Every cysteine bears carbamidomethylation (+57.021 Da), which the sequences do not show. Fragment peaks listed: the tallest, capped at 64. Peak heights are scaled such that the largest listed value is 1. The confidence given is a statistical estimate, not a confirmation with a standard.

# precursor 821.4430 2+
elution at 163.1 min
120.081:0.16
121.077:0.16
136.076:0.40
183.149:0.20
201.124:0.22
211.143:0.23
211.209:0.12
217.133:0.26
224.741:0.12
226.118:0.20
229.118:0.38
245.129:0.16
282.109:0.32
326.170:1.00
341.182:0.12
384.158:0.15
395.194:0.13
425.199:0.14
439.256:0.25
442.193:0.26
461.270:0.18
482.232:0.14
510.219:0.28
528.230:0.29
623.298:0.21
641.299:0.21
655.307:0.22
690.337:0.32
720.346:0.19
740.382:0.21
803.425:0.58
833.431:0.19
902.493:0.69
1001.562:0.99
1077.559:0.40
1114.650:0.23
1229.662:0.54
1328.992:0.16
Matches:
1) DSPLDIVVINDTGGVK | 90%
Mods: none
Formula: C71H120N18O26
Precursor mass error: +5.7 ppm
Share of listed intensity explained: 66%
Bond coverage: 7 of 15
Precursor neutral mass: 1640.871 Da
Order not fixed by the main ion series: D1-L4, N10-D11, T12-K16
Ion assignments: internal PL-CO 183.15, internal LD-CO 201.12, internal PL 211.14, internal LD 229.12, b(3)-H2O+ 282.11, internal PLD 326.17, b(4)-H2O+ 395.19, internal PLDI 439.26, y(5)+ 461.27, b(5)-H2O+ 510.22, b(5)+ 528.23, b(6)-H2O+ 623.30, y(7)+ 690.34, b(7)+ 740.38, y(8)+ 803.43, y(9)+ 902.49, y(10)+ 1001.56, y(11)+ 1114.65, y(12)+ 1229.66

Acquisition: The sample is from Physcomitrium patens. Digestion enzyme: trypsin. Fragmentation by HCD; spectra measured on Q Exactive.